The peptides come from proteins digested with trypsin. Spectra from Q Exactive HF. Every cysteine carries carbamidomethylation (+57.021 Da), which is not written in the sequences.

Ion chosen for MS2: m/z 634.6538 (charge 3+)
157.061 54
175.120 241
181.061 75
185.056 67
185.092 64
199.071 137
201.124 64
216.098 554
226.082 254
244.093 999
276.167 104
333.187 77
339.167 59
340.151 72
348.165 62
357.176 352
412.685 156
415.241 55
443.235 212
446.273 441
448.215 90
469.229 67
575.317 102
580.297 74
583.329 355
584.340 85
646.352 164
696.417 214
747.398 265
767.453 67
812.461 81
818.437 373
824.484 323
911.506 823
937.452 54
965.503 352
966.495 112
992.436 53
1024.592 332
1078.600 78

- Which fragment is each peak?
  216.098 -> internal-GSA, 446.273 -> y4, 818.437 -> y8, 965.503 -> y9, 747.398 -> y7, 175.120 -> y1, 443.235 -> b5, 646.352 -> y6, 412.685 -> b8^2, 276.167 -> y2, 575.317 -> y5, 1078.600 -> y10, 580.297 -> b6, 469.229 -> b9^2, 348.165 -> b7^2, 415.241 -> a5, 937.452 -> b9

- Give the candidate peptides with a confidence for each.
  RGSAAHDELFATAEGITR
Probability correct: 0.99

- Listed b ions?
  b5, b6, b7, b8 and b9.

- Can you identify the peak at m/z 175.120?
  Peak m/z 175.120 -> y1: the last residue (R), charge 1+.

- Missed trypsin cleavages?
  The number of missed sites is 1: after R1.